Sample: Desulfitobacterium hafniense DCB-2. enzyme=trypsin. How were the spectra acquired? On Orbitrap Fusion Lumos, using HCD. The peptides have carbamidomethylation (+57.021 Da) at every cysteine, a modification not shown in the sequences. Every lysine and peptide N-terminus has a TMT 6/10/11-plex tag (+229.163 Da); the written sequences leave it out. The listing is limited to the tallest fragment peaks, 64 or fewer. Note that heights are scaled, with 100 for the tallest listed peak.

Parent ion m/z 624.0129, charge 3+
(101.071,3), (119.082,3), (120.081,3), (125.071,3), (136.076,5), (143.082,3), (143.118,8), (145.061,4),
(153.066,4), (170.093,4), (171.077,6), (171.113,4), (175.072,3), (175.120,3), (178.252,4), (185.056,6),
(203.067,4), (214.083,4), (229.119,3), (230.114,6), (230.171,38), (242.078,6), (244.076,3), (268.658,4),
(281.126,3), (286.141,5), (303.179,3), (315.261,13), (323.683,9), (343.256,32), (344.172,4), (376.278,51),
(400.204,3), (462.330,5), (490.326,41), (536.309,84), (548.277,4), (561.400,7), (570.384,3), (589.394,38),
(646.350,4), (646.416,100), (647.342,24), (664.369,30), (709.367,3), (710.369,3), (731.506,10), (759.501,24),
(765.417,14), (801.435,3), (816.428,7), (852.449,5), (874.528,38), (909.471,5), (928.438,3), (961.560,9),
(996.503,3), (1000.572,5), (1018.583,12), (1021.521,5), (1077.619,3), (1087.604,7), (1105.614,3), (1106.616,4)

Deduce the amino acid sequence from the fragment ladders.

For precursor m/z 624.0129 and charge 3+: neutral mass 1869.017 Da.

y ladder, read from the C-terminal end, beginning with water plus a proton (19.018):
y1 376.278: +357.260 = K(+229.16)
y2 536.309: +160.031 = C(+57.02)
y3 664.369: +128.060 = Q
y4 765.417: +101.048 = T
y5 852.449: +87.032 = S
y6 909.471: +57.022 = G
y7 996.503: +87.032 = S
Whole peptide (MH+) minus the last y ion: 873.52 = residues left unassigned

b-ion ladder, read starting at the N-terminus, from a single proton (1.007):
b1 343.256: +342.249 = L/I with the terminal +229.16
b2 490.326: +147.070 = F
b3 589.394: +99.068 = V
b4 646.416: +57.022 = G
b5 759.501: +113.085 = L/I
b6 874.528: +115.027 = D
b7 961.560: +87.032 = S
b8 1018.583: +57.023 = G
b9 1105.614: +87.031 = S

The peptide assignment is IFVGIDSGSTQCK, for which the calculated mass is 1869.007 Da. The masses do not tell L from I, so that choice is not read from the ladders.

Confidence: very strong, 99%
Assignments: imm Q (101.071), imm F (120.081), GI-CO internal (143.118), SG internal (145.061), GI internal (171.113), DS-CO internal (175.072), DS-H2O internal (185.056), DS internal (203.067), ID internal (229.119), TQ internal (230.114), cleaved tag (230.171), y2++ (268.658), GID internal (286.141), a1 (315.261), b1 (343.256), y1 (376.278), a2 (462.330), b2 (490.326), y2 (536.309), a3 (561.400), b3 (589.394), b4 (646.416), y3-NH3 (647.342), y3 (664.369), a5 (731.506), b5 (759.501), y4 (765.417), y5 (852.449), b6 (874.528), y6 (909.471), b7 (961.560), y7 (996.503), b8-H2O (1000.572), b8 (1018.583), a9 (1077.619), b9-H2O (1087.604), b9 (1105.614), b9 13C (1106.616)